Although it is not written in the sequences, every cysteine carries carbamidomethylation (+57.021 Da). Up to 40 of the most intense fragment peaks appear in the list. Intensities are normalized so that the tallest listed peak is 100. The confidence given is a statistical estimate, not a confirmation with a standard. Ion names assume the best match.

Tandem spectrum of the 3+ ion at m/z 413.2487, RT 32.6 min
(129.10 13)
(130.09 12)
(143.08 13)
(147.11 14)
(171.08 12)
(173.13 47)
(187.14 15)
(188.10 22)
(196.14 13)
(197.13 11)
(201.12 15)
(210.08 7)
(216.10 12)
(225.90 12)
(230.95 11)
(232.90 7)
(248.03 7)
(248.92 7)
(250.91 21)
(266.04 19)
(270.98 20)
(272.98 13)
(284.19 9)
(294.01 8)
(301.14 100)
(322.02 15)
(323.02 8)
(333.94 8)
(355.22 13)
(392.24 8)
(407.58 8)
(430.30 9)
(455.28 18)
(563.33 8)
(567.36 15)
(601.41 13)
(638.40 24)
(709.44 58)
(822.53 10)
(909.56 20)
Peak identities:
| m/z | ion |
|---|---|
| 147.11 | y1 |
| 430.30 | y4 |
| 638.40 | y6 |
| 709.44 | y7 |
| 355.22 | y7^2 |
| 822.53 | y8 |
| 909.56 | y9 |
| 455.28 | y9^2 |
| 216.10 | b2 |
| 129.10 | y1-18 |
| 130.09 | y1-17 |
| 188.10 | a2 |
| 407.58 | precursor-17^3 |
Peptide call: NTLSLAAHLGIK
Probability: 99%
Chemical formula: C55H96N16O16
Calculated mass: 1236.7190 Da
Error: +4.2 ppm
Cleavages seen: 7 of 11
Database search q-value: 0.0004

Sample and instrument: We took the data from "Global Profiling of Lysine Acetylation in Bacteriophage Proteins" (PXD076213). Protein digestion was performed with trypsin. Mass spectrometer: Q Exactive HF. Fragmentation method: HCD.